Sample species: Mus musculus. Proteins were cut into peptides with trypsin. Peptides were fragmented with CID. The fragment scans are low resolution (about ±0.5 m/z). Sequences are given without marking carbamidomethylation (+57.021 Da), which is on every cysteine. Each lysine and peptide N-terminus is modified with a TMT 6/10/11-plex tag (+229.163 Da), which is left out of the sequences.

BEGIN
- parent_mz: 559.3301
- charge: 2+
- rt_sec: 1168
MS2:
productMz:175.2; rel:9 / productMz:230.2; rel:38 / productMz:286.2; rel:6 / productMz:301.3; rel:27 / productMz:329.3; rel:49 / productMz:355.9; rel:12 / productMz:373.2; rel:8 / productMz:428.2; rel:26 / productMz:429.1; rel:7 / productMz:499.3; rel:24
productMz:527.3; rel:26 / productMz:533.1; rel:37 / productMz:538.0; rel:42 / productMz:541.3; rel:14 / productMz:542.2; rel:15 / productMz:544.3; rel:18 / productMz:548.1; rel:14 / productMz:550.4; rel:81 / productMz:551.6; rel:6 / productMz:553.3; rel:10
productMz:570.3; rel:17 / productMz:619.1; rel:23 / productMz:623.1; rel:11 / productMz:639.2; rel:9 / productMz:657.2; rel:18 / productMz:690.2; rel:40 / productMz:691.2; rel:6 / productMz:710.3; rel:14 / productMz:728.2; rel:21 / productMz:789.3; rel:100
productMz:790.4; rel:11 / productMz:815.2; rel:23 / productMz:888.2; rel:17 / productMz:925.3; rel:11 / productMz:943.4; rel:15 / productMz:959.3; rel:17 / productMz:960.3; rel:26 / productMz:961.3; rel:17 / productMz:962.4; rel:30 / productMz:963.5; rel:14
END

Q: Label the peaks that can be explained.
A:
ion	m/z
y8	789.3
parent-H2O 2+	550.4
b1	329.3
y7	690.2
a1 or y6-H2O 2+	301.3
b2	428.2
b3	499.3
b7	815.2
y6	619.1
b6	728.2
b5	657.2
b4	570.3
b8	943.4
y5	548.1
b6-H2O	710.3
y8 M+1	790.4
b8-H2O	925.3
b5-H2O	639.2
y1	175.2
y3-NH3	373.2
b2 M+1	429.1
y7 M+1	691.2
y2-NH3	286.2

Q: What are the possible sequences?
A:
#1 VVAASASQR (prob. 0.99)